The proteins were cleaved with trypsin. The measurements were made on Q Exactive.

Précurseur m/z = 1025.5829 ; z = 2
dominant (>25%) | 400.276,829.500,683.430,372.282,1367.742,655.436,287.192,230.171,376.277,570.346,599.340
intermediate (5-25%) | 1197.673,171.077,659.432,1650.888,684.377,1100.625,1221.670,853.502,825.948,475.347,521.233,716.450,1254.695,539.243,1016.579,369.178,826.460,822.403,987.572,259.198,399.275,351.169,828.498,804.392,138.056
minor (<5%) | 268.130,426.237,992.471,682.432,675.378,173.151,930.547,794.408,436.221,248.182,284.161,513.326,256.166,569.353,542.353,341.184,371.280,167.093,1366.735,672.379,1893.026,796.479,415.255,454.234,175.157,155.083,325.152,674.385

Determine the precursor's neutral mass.
The value is 2049.151 Da, the product of (m/z − 1.00728) and 2.

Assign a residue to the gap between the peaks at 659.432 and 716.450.
A gap of 57.018 fits glycine (G), residue mass 57.021.

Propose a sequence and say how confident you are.
[+229.1629]-GIP[+15.9949]GLP[+15.9949]GPP[+15.9949]GTP[+15.9949]GPSVK[+229.1629], fairly confident

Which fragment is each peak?
400.276 = b2, 829.500 = y6, 683.430 = b5, 372.282 = a2, 1367.742 = y12, 655.436 = a5, 287.192 = b1, 230.171 = tag ion, 376.277 = y1, 570.346 = b4, 599.340 = y10++, 1197.673 = y10, 171.077 = internal P[+15.9949]G, 659.432 = y4, 1650.888 = y15, 684.377 = y12++, 1100.625 = y9, 1221.670 = b11, 853.502 = b7, 825.948 = y15++, 475.347 = y2, 716.450 = y5, 1254.695 = y11, 1016.579 = p-H2O++, 369.178 = internal PP[+15.9949]GT, 987.572 = y8, 259.198 = a1, 268.130 = internal P[+15.9949]GP, 930.547 = y7, 284.161 = internal IP[+15.9949]G, 513.326 = b3, 542.353 = a4, 341.184 = internal GLP[+15.9949]G, 796.479 = b6, 454.234 = internal P[+15.9949]GLP[+15.9949]G, 155.083 = internal GP, 325.152 = internal GPP[+15.9949]G

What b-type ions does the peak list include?
b1, b2, b3, b4, b5, b6, b7 and b11.

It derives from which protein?
Protein HP-20 homolog (Q2KIT0), residues 46 to 62.

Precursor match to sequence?
From the calculated m/z, 1025.5829, an error of 0.0 ppm follows.

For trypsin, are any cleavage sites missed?
No.